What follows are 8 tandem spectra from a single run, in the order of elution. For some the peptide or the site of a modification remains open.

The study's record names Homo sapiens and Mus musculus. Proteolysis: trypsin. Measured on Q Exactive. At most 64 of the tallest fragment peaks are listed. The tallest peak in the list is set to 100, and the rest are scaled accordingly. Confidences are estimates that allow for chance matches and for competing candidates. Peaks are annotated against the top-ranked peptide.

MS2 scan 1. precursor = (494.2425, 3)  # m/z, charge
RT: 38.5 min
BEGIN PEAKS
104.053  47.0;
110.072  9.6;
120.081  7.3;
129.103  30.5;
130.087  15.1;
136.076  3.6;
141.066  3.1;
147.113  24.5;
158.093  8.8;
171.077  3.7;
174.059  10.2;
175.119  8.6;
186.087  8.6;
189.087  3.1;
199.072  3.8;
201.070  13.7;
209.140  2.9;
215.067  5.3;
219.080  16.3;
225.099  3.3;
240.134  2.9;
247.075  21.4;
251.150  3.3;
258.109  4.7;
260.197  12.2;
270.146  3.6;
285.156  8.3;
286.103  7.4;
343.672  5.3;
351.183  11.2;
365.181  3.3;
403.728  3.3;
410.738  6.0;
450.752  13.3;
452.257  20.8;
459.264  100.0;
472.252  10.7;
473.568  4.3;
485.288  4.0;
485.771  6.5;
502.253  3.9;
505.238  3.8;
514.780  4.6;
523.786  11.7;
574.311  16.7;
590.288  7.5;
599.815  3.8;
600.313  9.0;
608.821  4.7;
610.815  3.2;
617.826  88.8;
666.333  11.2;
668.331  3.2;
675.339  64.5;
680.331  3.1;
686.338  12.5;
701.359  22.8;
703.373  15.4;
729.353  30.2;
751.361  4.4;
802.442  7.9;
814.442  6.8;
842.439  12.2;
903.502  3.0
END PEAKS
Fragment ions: -
Suggested sequence: not identified

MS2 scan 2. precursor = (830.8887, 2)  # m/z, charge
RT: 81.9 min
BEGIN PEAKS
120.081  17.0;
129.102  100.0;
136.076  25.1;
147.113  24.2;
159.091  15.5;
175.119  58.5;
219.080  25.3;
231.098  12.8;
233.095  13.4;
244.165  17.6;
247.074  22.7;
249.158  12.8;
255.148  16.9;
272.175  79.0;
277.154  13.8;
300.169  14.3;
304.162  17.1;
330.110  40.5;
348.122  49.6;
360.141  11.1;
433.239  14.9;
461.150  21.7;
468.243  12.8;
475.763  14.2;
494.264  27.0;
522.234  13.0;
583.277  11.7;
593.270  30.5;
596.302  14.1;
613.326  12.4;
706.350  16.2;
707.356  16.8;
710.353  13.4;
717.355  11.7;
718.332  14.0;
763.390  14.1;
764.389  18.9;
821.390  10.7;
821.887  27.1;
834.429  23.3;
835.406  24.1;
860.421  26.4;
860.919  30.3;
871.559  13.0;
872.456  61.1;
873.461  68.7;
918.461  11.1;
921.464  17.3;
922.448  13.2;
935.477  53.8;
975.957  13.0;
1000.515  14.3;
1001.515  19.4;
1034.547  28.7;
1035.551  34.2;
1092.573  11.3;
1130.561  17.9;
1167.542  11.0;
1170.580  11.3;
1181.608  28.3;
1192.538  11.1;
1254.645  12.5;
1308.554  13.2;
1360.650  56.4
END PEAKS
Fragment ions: -
Suggested sequence: no reliable match

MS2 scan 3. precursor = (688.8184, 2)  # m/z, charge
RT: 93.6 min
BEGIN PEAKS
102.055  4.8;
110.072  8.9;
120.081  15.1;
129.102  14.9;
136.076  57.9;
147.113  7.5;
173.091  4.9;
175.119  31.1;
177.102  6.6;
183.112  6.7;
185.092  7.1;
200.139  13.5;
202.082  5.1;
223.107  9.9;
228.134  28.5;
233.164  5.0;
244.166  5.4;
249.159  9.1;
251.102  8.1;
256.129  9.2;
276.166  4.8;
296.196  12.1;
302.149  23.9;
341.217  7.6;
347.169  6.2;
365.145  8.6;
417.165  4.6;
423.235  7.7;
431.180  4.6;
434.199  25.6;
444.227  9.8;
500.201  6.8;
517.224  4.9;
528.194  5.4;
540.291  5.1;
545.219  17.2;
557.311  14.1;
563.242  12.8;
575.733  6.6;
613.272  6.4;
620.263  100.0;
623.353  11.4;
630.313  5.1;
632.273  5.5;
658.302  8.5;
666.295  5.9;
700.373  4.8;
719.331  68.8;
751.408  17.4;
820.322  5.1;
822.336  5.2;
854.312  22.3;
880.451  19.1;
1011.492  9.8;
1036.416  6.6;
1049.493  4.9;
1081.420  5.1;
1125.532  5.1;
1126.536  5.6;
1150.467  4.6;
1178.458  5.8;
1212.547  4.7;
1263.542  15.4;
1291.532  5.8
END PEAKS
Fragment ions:
102.06: Imm-E
120.08: Imm-F
136.08: Imm-Y
175.12: y1
223.11: a2
251.10: b2
276.17: y2
365.15: b3
423.24: y3
623.35: y5
751.41: y6
880.45: y7
1011.49: y8
1125.53: y9
1126.54: y9 13C
Suggested sequence: YSNMEQSLFTR isolated at M+1 - 90%
PTMs: none
Molecular formula: C59H90N16O20S
Order taken from the database: Y1-S2, S7-L8

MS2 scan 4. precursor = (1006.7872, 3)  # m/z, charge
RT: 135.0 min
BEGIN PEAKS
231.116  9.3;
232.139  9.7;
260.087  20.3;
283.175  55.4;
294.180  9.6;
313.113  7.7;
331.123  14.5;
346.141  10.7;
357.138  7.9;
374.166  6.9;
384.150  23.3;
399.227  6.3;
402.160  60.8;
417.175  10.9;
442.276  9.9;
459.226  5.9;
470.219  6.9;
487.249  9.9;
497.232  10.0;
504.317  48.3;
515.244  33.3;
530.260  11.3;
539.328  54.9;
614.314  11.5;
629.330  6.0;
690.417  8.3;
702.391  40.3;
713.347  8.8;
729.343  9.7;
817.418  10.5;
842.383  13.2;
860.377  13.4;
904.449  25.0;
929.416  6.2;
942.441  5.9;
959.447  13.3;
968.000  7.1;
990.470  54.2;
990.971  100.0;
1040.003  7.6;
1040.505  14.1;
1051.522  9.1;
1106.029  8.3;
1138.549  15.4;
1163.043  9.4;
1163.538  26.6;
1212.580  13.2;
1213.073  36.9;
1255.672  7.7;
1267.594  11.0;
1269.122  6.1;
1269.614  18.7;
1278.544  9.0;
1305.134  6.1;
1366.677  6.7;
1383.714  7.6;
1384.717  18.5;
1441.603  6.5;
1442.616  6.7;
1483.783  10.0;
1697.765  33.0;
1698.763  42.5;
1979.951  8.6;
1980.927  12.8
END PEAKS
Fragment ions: -
Suggested sequence: unassigned

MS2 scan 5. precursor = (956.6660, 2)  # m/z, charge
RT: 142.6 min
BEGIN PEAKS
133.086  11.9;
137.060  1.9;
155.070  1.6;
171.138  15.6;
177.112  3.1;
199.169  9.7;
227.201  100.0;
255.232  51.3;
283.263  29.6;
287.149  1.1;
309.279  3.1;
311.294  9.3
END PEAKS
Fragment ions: -
Suggested sequence: none found

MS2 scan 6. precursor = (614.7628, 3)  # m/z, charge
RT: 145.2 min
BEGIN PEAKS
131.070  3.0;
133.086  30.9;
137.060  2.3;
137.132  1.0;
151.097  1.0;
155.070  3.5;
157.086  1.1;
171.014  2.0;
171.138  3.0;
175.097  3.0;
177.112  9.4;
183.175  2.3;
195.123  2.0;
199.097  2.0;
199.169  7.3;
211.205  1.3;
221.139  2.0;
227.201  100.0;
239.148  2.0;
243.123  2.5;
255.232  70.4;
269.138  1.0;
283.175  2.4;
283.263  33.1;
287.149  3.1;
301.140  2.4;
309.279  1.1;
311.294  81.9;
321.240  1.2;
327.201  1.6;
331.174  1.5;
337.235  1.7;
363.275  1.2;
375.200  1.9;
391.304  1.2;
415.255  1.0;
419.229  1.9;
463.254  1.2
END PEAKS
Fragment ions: -
Suggested sequence: unknown

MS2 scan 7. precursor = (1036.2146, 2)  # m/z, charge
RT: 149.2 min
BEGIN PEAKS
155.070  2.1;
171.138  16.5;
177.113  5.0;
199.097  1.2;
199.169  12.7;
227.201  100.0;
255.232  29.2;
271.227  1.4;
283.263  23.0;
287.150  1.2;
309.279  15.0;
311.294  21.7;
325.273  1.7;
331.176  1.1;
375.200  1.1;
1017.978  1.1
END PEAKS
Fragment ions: -
Suggested sequence: none found

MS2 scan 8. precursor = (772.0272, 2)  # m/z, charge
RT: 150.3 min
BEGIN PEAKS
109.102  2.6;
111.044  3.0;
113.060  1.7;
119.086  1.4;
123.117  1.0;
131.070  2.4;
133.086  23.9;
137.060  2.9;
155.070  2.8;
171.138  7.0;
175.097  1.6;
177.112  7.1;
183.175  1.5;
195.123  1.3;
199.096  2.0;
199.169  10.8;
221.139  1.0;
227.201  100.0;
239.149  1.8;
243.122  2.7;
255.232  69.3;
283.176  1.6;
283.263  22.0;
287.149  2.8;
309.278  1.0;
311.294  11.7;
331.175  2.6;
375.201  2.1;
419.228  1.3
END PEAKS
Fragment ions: -
Suggested sequence: unidentified